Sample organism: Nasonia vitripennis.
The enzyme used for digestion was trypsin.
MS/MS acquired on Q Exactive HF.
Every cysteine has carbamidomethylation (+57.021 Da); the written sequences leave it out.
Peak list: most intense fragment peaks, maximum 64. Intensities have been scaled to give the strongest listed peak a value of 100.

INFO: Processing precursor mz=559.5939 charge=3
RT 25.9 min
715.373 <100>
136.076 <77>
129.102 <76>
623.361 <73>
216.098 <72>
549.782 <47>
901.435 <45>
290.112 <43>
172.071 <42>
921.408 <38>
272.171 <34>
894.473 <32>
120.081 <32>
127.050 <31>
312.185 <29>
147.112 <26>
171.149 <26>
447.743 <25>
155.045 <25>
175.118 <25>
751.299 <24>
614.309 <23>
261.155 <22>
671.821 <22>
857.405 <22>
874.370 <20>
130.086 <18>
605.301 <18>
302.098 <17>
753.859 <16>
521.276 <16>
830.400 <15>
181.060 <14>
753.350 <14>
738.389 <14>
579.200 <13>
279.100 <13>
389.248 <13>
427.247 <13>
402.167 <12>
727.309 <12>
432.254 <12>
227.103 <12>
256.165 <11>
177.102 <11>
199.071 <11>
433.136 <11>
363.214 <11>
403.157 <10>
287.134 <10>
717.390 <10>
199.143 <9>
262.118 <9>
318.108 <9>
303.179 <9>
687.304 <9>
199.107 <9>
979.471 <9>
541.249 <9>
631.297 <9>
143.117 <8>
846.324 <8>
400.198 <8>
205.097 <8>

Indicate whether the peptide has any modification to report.
Nope.

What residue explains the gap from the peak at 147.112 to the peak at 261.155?
Here the gap is 114.043, a match for asparagine (N) with its residue mass of 114.043.

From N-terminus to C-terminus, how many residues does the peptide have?
Peptide length = 15 residues.

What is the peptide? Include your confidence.
GNYDEGFGVDPHKNK
Match probability: 99%
Not ruled out: none in contention

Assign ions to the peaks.
immonium F = 120.08 | y1-H2O = 129.10 | y1-NH3 = 130.09 | immonium Y = 136.08 | y1 = 147.11 | b2-NH3 = 155.05 | b2 = 172.07 | internal GF-CO = 177.10 | internal GF = 205.10 | y2 = 261.16 | internal GFG = 262.12 | internal DEG = 302.10 | y5^2+ = 312.19 | b3-NH3 = 318.11 | internal PHK = 363.21 | y3 = 389.25 | b4-NH3 = 433.14 | y8^2+ = 447.74 | y9^2+ = 521.28 | y10^2+ = 549.78 | b5 = 579.20 | y11-H2O^2+ = 605.30 | y11^2+ = 614.31 | y5 = 623.36 | y12^2+ = 671.82 | y6 = 738.39 | y13^2+ = 753.35 | y13^2+ isotope = 753.86 | y8 = 894.47
Probably mixed in: SQADPADSIGR, 2+, precursor 558.77. Ions: y1 = 175.12 | b2 = 216.10 | b3 = 287.13 | y4 = 432.25 | y7 = 715.37 | y8 = 830.40 | y9 = 901.44